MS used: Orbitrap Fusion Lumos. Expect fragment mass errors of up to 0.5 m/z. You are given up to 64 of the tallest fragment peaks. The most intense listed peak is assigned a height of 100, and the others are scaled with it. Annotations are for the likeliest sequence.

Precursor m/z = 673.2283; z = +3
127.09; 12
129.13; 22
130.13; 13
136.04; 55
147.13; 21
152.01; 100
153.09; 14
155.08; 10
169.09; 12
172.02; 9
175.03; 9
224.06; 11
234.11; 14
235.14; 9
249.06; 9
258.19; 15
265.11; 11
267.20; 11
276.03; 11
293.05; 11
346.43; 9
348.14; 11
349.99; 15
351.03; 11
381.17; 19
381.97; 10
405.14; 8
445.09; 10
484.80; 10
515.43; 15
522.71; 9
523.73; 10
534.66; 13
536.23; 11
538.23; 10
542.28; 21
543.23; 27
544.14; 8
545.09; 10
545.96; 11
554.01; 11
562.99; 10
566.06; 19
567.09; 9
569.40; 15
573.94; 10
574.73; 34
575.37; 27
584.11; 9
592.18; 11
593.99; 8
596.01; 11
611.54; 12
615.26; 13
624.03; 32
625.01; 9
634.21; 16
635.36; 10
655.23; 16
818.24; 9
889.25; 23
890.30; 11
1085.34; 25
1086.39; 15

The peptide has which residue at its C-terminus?
Lysine, K.

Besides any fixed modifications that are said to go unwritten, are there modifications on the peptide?
Yes, it bears phosphorylation on S3 and phosphorylation on S11.

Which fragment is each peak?
147.13 y1 | 276.03 y2 | 405.14 y3 | 634.21 y5 | 592.18 y10^2 | 172.02 b2 | 129.13 y1-18 | 258.19 y2-18 | 155.08 b2-17 | 818.24 y7-98 or b7-17

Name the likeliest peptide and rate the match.
GNS(+79.97)DDEHPVAS(+79.97)DNDEEK, firm, 99%

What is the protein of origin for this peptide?
RNA polymerase-associated protein LEO1 (Leo1, Q5XJE5), residues 211 to 227.

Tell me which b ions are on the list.
b2.

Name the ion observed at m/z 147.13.
m/z 147.13 represents y1, namely the last residue (K), charge 1+.

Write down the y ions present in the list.
y1, y2, y3, y5 and y10.